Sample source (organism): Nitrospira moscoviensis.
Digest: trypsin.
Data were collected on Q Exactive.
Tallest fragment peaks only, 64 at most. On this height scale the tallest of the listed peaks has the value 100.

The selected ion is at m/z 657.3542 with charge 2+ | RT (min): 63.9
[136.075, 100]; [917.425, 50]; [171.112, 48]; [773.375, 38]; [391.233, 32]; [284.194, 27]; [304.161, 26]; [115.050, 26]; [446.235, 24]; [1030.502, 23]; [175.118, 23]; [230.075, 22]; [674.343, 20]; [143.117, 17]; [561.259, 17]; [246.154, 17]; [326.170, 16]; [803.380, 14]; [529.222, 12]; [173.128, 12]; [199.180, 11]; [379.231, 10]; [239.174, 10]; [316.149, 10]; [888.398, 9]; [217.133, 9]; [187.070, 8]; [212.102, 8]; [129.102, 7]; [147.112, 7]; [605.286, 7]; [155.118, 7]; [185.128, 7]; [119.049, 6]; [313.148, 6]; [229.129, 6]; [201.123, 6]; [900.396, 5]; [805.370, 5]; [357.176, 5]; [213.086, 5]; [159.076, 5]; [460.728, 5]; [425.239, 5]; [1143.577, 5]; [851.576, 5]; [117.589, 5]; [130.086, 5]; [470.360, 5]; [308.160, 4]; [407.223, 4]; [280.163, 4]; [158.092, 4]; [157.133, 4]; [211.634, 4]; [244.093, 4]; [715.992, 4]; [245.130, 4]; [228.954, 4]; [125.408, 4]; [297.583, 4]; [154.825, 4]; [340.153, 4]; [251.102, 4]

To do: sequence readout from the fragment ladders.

Precursor neutral mass is 1312.694 Da (m/z 657.3542, charge state 2+).

The y ladder begins at 19.018 (water plus a proton) and is read from the C-terminus:
y1 175.118: +156.100 = R
y2 246.154: +71.036 = A
y4 446.235: +200.081 = tentatively A + E, or C + P, order unknown
y5 561.259: +115.024 = D
y6 674.343: +113.084 = L/I
y7 803.380: +129.037 = E
y8 917.425: +114.045 = N
y9 1030.502: +113.077 = L/I
Final y -> MH+: 283.20 = a gap that this step does not resolve

The b ions, taken from the N-terminus, build up from a proton (1.007):
b2 171.112: +170.105 = tentatively A + V, or G + L/I, order unknown
b3 284.194: +113.082 = L/I

Reading, N- to C-terminus: [170.105]LLNELD[200.081]AR (unresolved stretches are given as masses). Leu and Ile weigh the same, so both are written L.

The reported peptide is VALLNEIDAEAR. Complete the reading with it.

Gap 170.105 -> VA (170.106)
Gap 200.081 -> AE (200.080)
The peptide's calculated mass is 1312.699 Da.

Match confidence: confident, 99%
Interpreted peaks: {"a2": 143.117, "y1-NH3": 158.092, "b2": 171.112, "y1": 175.118, "y2-NH3": 229.129, "y2": 246.154, "b3": 284.194, "internal LNE": 357.176, "y4": 446.235, "y5": 561.259, "y6": 674.343, "y7": 803.380, "y8-NH3": 900.396, "y8": 917.425, "y9": 1030.502}